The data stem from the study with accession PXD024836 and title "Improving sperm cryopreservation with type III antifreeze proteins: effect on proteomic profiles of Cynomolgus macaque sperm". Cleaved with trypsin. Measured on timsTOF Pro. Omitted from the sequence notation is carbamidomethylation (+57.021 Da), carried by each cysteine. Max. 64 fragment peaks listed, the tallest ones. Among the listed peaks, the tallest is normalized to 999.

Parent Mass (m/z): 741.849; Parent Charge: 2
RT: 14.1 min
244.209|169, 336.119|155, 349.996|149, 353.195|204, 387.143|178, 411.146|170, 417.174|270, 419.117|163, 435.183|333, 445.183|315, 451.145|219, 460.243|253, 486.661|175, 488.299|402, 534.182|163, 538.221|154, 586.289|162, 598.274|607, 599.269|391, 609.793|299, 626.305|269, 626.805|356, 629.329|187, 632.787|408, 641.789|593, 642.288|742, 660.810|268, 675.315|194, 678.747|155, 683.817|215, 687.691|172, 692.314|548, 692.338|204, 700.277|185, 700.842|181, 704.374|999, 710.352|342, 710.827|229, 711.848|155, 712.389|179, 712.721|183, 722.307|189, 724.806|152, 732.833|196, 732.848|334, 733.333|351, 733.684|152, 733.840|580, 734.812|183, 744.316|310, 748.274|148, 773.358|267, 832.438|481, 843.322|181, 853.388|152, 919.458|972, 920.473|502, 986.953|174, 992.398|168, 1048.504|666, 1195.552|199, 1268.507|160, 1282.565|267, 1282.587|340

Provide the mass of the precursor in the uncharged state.
1481.683 Da = 2 × (m/z − 1.00728).

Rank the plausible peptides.
VTSM(+15.99)ESQTDDIIK
Chance of being right: 0.99
Other candidates: -

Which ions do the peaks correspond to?
int TSM(+15.99) at 336.119, b4-H2O at 417.174, b4 at 435.183, int SM(+15.99)ES at 451.145, y8 2+ at 460.243, y4 at 488.299, y10 2+ at 598.274, y11-CH4SO 2+ at 609.793, y11-H2O 2+ at 632.787, y11 2+ at 641.789, y11 2+ isotope at 642.288, y12-NH3 2+ at 683.817, y12 2+ at 692.314, y6 at 704.374, precursor-H2O 2+ at 732.848, precursor-NH3 2+ at 733.333, precursor-NH3 2+ isotope at 733.840, y7 at 832.438, y8 at 919.458, y9 at 1048.504, y10 at 1195.552, y11 at 1282.587

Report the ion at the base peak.
You are looking at y6 at m/z 704.374, which corresponds to the last 6 residues (TDDIIK), charge 1+.

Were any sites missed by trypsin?
No.

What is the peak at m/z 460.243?
The signal at m/z 460.243 is annotated y8 2+: the last 8 residues (SQTDDIIK), charge 2+.